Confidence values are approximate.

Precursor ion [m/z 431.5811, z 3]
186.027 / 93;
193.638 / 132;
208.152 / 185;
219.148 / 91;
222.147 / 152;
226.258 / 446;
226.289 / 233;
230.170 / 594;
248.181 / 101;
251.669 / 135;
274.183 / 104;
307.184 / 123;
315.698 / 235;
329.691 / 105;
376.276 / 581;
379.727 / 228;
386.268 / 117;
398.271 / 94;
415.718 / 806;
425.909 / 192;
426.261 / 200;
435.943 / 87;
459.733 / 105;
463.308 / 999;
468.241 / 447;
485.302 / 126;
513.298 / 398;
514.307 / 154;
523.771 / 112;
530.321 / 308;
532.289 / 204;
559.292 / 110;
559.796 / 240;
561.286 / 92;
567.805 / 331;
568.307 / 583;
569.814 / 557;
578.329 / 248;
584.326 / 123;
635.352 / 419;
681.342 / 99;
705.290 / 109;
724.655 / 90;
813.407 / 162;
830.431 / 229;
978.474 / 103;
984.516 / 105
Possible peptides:
1. (+229.16)-RGSQGDSK(+229.16) (confidence 0.99)
Modifications: a TMT 6/10/11-plex tag on the N-terminus and a TMT 6/10/11-plex tag on K8; Formula: C47[13C]8H95N15[15N]2O18; Monoisotopic mass: 1291.7250 Da; Error: -2.7 ppm; Explained intensity: 49%; Cleavages seen: 7 of 7; Protein match: PDZ and LIM domain protein 5 (PDLIM5, Q96HC4); Species: Homo sapiens; Stretches of unproven order: none
Marked peaks: 193.638 [b1++], 222.147 [b2++], 230.170 [tag ion], 329.691 [b4++], 376.276 [y1], 386.268 [b1], 415.718 [b6++], 425.909 [precursor-NH3+++], 426.261 [b2-NH3], 463.308 [y2], 513.298 [b3-NH3], 530.321 [b3], 578.329 [y3], 635.352 [y4], 813.407 [b6-NH3], 830.431 [b6]

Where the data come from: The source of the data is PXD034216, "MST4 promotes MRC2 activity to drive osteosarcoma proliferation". Sample species: Homo sapiens. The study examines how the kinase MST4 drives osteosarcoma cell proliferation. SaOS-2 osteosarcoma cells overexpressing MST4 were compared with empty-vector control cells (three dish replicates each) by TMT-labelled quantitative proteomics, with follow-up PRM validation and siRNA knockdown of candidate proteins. Sample conditions: strain: SaOS-2; material: osteosarcoma cells; tmt mix: MST4 overexpression and empty vector control, three replicates each. Cleaved with trypsin. Fragmentation: HCD; instrument: Orbitrap Fusion.